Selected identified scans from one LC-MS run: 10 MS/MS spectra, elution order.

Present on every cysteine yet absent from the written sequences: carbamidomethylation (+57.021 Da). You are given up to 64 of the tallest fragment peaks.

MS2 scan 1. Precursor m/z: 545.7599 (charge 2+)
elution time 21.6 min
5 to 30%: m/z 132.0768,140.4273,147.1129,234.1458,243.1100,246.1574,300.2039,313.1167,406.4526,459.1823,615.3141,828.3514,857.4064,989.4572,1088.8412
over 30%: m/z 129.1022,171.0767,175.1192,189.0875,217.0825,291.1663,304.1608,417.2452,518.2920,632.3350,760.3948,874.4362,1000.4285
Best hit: TDNQNTLER
Match confidence: confident
Mods: none
Ion assignments: 175.1192 y1, 189.0875 a2, 217.0825 b2, 243.1100 int. NQ, 304.1608 y2, 313.1167 b3-H2O, 417.2452 y3, 459.1823 b4, 518.2920 y4, 615.3141 y5-NH3, 632.3350 y5, 760.3948 y6, 857.4064 y7-NH3, 874.4362 y7, 989.4572 y8

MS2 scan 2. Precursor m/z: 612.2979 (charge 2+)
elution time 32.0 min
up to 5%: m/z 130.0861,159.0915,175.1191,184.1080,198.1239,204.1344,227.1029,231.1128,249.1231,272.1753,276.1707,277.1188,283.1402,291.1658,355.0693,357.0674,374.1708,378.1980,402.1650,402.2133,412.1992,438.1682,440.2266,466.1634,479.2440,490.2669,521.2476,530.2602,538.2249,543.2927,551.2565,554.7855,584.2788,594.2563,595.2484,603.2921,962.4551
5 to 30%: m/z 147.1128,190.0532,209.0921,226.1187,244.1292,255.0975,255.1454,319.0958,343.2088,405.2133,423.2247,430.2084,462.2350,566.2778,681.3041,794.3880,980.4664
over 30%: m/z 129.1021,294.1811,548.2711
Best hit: DKWIDSTSSGK
Match confidence: confident
Mods: none
Ion assignments: 129.1021 y1-H2O, 130.0861 y1-NH3, 147.1128 y1, 159.0915 immonium W, 204.1344 y2, 226.1187 b2-H2O, 227.1029 b2-NH3, 244.1292 b2, 291.1658 y3, 378.1980 y4, 402.2133 a3, 412.1992 b3-H2O, 430.2084 b3, 479.2440 y5, 543.2927 b4, 548.2711 y6-H2O, 554.7855 y10²⁺, 566.2778 y6, 603.2921 precursor-H2O²⁺, 681.3041 y7, 794.3880 y8, 962.4551 y9-H2O, 980.4664 y9

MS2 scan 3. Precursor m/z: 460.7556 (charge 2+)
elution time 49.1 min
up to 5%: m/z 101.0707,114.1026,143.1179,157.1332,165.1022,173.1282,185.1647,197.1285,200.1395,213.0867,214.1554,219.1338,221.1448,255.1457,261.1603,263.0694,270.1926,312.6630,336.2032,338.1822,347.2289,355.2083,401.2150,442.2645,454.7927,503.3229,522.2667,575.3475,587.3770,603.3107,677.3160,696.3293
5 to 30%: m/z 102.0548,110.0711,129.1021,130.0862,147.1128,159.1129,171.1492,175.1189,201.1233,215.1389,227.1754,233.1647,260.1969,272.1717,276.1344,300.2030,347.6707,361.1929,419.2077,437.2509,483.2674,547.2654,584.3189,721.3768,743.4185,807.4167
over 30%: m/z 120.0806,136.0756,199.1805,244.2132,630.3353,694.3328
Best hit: LIFQM[Oxidation]PR
Match confidence: confident
Mods: oxidation on M5
Ion assignments: 101.0707 immonium Q, 120.0806 immonium F, 175.1189 y1, 199.1805 a2, 227.1754 b2, 255.1457 y2-NH3, 272.1717 y2, 347.6707 y5²⁺, 355.2083 y3-CH4SO, 419.2077 y3, 483.2674 y4-CH4SO, 547.2654 y4, 630.3353 y5-CH4SO, 694.3328 y5, 743.4185 y6-CH4SO, 807.4167 y6

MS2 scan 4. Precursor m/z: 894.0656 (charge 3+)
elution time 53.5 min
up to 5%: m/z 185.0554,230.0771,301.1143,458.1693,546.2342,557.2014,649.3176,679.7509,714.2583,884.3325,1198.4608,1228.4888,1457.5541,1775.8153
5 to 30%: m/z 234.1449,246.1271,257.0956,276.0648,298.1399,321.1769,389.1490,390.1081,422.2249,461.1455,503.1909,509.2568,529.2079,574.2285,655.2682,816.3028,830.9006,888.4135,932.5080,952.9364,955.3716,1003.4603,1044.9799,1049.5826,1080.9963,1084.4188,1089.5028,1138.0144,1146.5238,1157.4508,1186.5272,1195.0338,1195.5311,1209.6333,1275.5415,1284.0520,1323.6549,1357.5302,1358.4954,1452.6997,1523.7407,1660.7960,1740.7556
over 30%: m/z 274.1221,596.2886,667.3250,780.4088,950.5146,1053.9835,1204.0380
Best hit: LCDNATTEDHAENCVGLLASSTSSK
Match confidence: confident
Mods: only the fixed ones
Ion assignments: 230.0771 int. DN, 234.1449 y2, 246.1271 a2, 274.1221 b2, 276.0648 int. CD, 301.1143 int. DNA, 321.1769 y3, 389.1490 b3, 390.1081 int. CDN, 422.2249 y4, 461.1455 int. CDNA, 503.1909 b4, 509.2568 y5, 546.2342 a5, 557.2014 b5-NH3, 574.2285 b5, 596.2886 y6, 649.3176 y7-H2O, 667.3250 y7, 780.4088 y8, 816.3028 b14²⁺, 830.9006 y16²⁺, 888.4135 y17²⁺, 932.5080 y10-H2O, 950.5146 y10, 952.9364 y18²⁺, 1003.4603 y19²⁺, 1044.9799 y20-H2O²⁺, 1049.5826 y11, 1053.9835 y20²⁺, 1080.9963 y21-NH3²⁺, 1089.5028 y21²⁺, 1138.0144 y22-NH3²⁺, 1146.5238 y22²⁺, 1157.4508 b10, 1195.0338 y23-H2O²⁺, 1195.5311 y23-NH3²⁺, 1204.0380 y23²⁺, 1228.4888 b11, 1275.5415 y24-NH3²⁺, 1284.0520 y24²⁺, 1323.6549 y13, 1357.5302 b12, 1452.6997 y14, 1523.7407 y15, 1660.7960 y16, 1775.8153 y17

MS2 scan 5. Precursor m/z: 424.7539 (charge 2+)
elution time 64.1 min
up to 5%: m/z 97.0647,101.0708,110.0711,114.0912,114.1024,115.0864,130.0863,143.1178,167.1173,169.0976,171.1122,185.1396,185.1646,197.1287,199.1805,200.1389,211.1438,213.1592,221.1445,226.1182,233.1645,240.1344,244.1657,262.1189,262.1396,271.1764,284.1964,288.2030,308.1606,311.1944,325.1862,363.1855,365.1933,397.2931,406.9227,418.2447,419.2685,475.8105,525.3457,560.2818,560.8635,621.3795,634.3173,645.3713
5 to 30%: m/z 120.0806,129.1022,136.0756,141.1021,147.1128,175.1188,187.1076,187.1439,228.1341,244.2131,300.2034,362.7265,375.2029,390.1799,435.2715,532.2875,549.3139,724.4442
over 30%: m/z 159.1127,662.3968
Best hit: SVLNFIR
Match confidence: confident
Mods: none
Ion assignments: 120.0806 immonium F, 159.1127 a2, 169.0976 b2-H2O, 175.1188 y1, 185.1646 int. VL-CO, 187.1076 b2, 200.1389 int. LN-CO, 213.1592 int. VL, 228.1341 int. LN, 262.1189 int. NF, 271.1764 y2-NH3, 288.2030 y2, 375.2029 int. LNF, 418.2447 y3-NH3, 435.2715 y3, 532.2875 y4-NH3, 549.3139 y4, 645.3713 y5-NH3, 662.3968 y5

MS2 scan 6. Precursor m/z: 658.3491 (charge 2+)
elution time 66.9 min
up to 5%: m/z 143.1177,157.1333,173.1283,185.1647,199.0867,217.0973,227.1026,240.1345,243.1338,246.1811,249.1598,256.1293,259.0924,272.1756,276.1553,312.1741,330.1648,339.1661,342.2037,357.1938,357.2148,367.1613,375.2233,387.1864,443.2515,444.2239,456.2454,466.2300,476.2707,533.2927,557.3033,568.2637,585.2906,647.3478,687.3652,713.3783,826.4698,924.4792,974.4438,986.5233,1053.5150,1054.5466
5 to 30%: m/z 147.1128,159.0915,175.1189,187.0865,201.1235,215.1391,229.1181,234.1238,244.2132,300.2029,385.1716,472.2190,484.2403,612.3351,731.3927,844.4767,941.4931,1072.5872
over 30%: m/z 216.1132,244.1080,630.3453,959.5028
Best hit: GWIDLTPGTEVK
Match confidence: confident
Mods: none
Ion assignments: 147.1128 y1, 159.0915 immonium W, 201.1235 int. ID-CO, 215.1391 int. LT, 216.1132 a2, 229.1181 int. ID, 244.1080 b2, 246.1811 y2, 256.1293 int. TPG, 330.1648 int. DLT, 342.2037 int. IDL, 357.1938 b3, 357.2148 y3-H2O, 375.2233 y3, 385.1716 int. PGTE, 387.1864 int. GTEV, 443.2515 int. IDLT, 444.2239 a4, 472.2190 b4, 476.2707 y4, 484.2403 int. PGTEV, 533.2927 y5, 612.3351 y6-H2O, 630.3453 y6, 713.3783 y7-H2O, 731.3927 y7, 826.4698 y8-H2O, 844.4767 y8, 941.4931 y9-H2O, 959.5028 y9, 1072.5872 y10

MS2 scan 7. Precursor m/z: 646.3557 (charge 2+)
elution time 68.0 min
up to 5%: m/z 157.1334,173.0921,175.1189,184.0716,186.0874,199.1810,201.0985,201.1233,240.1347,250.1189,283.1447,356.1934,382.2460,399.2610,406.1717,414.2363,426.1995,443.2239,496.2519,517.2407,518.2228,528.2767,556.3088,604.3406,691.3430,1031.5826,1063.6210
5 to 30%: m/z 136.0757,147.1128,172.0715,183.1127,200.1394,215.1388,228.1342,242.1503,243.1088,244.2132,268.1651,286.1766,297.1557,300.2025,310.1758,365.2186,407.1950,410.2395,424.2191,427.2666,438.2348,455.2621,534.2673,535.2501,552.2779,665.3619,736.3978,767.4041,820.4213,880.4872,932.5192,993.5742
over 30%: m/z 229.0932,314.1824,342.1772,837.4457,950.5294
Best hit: GGNILTAIQNYK
Match confidence: confident
Mods: none
Ion assignments: 136.0757 immonium Y, 147.1128 y1, 172.0715 int. GN, 173.0921 int. TA, 200.1394 int. NI-CO, 201.0985 a3, 215.1388 int. LT, 228.1342 int. NI, 229.0932 b3, 242.1503 int. IQ, 243.1088 int. QN, 268.1651 int. LTA-H2O, 286.1766 int. LTA, 310.1758 y2, 314.1824 a4, 342.1772 b4, 356.1934 int. IQN, 399.2610 int. ILTA, 406.1717 int. QNY, 407.1950 y3-NH3, 414.2363 int. TAIQ, 424.2191 y3, 427.2666 a5, 438.2348 b5-NH3, 455.2621 b5, 534.2673 y4-H2O, 535.2501 y4-NH3, 552.2779 y4, 556.3088 b6, 665.3619 y5, 736.3978 y6, 820.4213 y7-NH3, 837.4457 y7, 932.5192 y8-H2O, 950.5294 y8, 1063.6210 y9

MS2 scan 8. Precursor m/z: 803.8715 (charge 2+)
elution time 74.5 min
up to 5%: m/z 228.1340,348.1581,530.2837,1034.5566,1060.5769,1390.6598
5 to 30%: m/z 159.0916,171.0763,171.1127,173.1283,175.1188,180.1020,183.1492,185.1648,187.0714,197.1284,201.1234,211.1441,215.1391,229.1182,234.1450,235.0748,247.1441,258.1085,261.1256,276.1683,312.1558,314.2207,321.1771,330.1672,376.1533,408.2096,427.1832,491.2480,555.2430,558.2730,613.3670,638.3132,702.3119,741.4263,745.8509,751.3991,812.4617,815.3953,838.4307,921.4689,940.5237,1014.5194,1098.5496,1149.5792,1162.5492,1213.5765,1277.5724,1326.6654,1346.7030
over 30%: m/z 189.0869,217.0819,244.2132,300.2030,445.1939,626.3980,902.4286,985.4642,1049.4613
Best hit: SELDIM[Oxidation]SLFM[Oxidation]SSSK
Match confidence: confident
Mods: oxidation on M6 and oxidation on M10
Ion assignments: 173.1283 int. SL-CO, 189.0869 a2, 201.1234 int. SL, 217.0819 b2, 229.1182 int. LD, 234.1450 y2, 235.0748 int. M[Oxidation]S, 261.1256 int. IM[Oxidation], 312.1558 b3-H2O, 321.1771 y3, 330.1672 b3, 348.1581 int. IM[Oxidation]S, 376.1533 int. DIM[Oxidation], 408.2096 y4, 427.1832 b4-H2O, 445.1939 b4, 491.2480 y5-CH4SO, 530.2837 a5, 555.2430 y5, 558.2730 b5, 638.3132 y6-CH4SO, 702.3119 y6, 751.3991 y7-CH4SO, 815.3953 y7, 838.4307 y8-CH4SO, 902.4286 y8, 985.4642 y9-CH4SO, 1049.4613 y9, 1098.5496 y10-CH4SO, 1162.5492 y10, 1213.5765 y11-CH4SO, 1277.5724 y11, 1326.6654 y12-CH4SO, 1390.6598 y12

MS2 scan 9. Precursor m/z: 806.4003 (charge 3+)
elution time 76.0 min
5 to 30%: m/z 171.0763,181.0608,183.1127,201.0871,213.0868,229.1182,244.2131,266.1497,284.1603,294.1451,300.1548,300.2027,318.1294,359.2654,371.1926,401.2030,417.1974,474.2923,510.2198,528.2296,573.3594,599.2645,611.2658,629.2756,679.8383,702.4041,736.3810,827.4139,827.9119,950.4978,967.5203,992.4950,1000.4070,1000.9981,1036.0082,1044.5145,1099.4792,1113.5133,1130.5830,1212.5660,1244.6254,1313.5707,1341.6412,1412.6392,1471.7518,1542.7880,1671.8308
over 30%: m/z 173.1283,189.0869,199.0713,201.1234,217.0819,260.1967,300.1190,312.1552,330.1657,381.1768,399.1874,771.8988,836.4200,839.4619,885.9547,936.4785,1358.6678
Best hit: ESLSETVEAINNYQHEVDVLK
Match confidence: confident
Mods: none
Ion assignments: 173.1283 int. SL-CO, 183.1127 int. SL-H2O, 189.0869 a2, 199.0713 b2-H2O, 201.0871 int. EA, 201.1234 int. SL, 217.0819 b2, 229.1182 int. VE, 260.1967 y2, 300.1190 int. SET-H2O, 300.1548 int. VEA, 312.1552 b3-H2O, 318.1294 int. SET, 330.1657 b3, 359.2654 y3, 399.1874 b4-H2O, 401.2030 int. TVEA, 417.1974 b4, 474.2923 y4, 528.2296 b5-H2O, 573.3594 y5, 629.2756 b6-H2O, 679.8383 y11²⁺, 702.4041 y6, 736.3810 y12²⁺, 771.8988 y13²⁺, 827.4139 y14-H2O²⁺, 827.9119 y14-NH3²⁺, 836.4200 y14²⁺, 839.4619 y7, 885.9547 y15²⁺, 936.4785 y16²⁺, 950.4978 y8-NH3, 967.5203 y8, 992.4950 y17-NH3²⁺, 1000.9981 y17²⁺, 1036.0082 y18-NH3²⁺, 1044.5145 y18²⁺, 1130.5830 y9, 1244.6254 y10, 1341.6412 y11-NH3, 1358.6678 y11, 1471.7518 y12, 1542.7880 y13, 1671.8308 y14

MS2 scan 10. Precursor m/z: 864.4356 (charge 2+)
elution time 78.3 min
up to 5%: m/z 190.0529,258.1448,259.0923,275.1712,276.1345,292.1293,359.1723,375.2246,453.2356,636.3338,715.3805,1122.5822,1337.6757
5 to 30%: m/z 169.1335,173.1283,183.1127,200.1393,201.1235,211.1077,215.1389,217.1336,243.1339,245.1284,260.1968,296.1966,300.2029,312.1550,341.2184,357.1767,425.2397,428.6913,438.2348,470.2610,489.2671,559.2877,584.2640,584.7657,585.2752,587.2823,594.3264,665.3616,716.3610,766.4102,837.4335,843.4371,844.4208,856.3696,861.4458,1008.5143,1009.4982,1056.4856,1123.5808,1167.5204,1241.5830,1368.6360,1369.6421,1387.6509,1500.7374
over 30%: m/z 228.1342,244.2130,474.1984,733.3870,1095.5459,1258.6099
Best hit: LNLEYSFQPFNDIK
Match confidence: confident
Mods: none
Ion assignments: 200.1393 a2, 211.1077 b2-NH3, 215.1389 int. LE-CO, 217.1336 int. PF-CO, 228.1342 b2, 243.1339 int. LE, 245.1284 int. PF, 260.1968 y2, 276.1345 int. FQ, 341.2184 b3, 357.1767 int. NLE, 359.1723 int. PFN, 375.2246 y3, 453.2356 b4-NH3, 470.2610 b4, 474.1984 int. PFND, 489.2671 y4, 587.2823 int. PFNDI, 636.3338 y5, 715.3805 y6-H2O, 716.3610 y6-NH3, 733.3870 y6, 843.4371 y7-H2O, 844.4208 y7-NH3, 861.4458 y7, 1008.5143 y8, 1095.5459 y9, 1241.5830 y10-NH3, 1258.6099 y10, 1369.6421 y11-H2O, 1387.6509 y11, 1500.7374 y12

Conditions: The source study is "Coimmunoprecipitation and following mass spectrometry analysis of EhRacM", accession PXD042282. Taxon: Entamoeba histolytica HM-1:IMSS. Experimental condition: strain: HM-1:IMSS; material: trophozoites; genotype: empty vector (pEhEx-HA mock); treatment: DSP crosslinking; medium: BIS medium; extract: anti-HA co-immunoprecipitation eluate. Digested with trypsin. The instrument used was Orbitrap Fusion Lumos.